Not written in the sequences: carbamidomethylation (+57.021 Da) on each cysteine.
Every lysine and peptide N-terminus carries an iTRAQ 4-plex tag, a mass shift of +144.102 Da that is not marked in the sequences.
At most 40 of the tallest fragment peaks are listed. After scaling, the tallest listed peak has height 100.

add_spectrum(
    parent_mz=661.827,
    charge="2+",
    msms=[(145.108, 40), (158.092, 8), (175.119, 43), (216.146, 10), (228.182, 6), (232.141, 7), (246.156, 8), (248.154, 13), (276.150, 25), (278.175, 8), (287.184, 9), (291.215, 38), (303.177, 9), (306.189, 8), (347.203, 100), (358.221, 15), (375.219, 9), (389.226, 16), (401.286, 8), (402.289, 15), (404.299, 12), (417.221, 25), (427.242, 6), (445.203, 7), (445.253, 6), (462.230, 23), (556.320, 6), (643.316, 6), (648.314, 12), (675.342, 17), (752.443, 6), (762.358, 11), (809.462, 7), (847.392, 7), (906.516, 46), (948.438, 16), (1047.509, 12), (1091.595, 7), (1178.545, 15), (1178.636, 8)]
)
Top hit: MVTGDNVN[Deamidated]TAR
ID confidence: secure
PTMs: deamidation on N8 | Molecular formula: C50[13C]3H91N16[15N]O20S | Calculated monoisotopic mass: 1321.6418 Da | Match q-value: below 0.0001 | Protein match: Plasma membrane calcium-transporting ATPase 4 (Atp2b4, Q6Q477) | Location: 695-705 | Organism: Mus musculus | Precursor neutral mass: 1321.639 Da
Matched peaks:
145.108,tag ion
158.092,y1-17
175.119,y1
246.156,y2
248.154,a1
276.150,b1
347.203,y3
375.219,b2
445.203,y4-17
462.230,y4
648.314,b5
675.342,y6
762.358,b6
847.392,y8
948.438,y9
1047.509,y10

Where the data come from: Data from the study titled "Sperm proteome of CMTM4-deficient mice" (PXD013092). Sample from Mus musculus. For digestion, trypsin was used. What were the spectra measured on? Q Exactive.